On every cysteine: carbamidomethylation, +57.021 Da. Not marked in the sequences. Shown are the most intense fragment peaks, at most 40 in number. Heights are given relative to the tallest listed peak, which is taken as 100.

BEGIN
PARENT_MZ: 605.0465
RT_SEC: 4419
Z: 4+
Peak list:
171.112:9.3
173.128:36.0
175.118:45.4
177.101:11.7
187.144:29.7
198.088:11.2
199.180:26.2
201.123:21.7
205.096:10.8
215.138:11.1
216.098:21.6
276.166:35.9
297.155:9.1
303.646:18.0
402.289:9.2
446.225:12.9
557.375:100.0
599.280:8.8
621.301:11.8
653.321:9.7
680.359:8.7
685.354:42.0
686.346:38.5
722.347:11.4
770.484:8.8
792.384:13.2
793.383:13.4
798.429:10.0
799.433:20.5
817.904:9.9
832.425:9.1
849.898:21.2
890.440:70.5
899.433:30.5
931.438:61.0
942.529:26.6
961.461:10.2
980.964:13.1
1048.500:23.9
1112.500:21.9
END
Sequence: AGINTVYDLTEKSESEMM(ox)KVR (confidence 50%); or AGINTVYDLTEKSESEM(ox)MKVR (confidence 40%)
Too few site-determining ions to place the modification firmly.
Protein: DNA-directed RNA polymerase subunit alpha (rpoA, Q8DS36)
Neutral mass: 2416.157 Da
Explained peaks (top candidate): 175.118 (y1), 402.289 (y3), 446.225 (internal-TEKS), 621.301 (y15^3+), 680.359 (y5), 792.384 (y13^2+), 817.904 (y14-CH4SO^2+), 849.898 (y14^2+), 899.433 (y15-CH4SO^2+), 931.438 (y15^2+), 980.964 (y16^2+), 1048.500 (y9-CH4SO), 1112.500 (y9)

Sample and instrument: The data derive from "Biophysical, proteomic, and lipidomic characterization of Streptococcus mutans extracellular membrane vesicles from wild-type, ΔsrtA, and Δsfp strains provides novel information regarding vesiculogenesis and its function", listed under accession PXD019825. Organism of origin: Streptococcus mutans serotype C. The sample: material: cytoplasmic membrane; medium: Terleckyj defined medium; genotype: srtA deletion. Digestion of the proteins employed trypsin. Spectrometer: Q Exactive HF.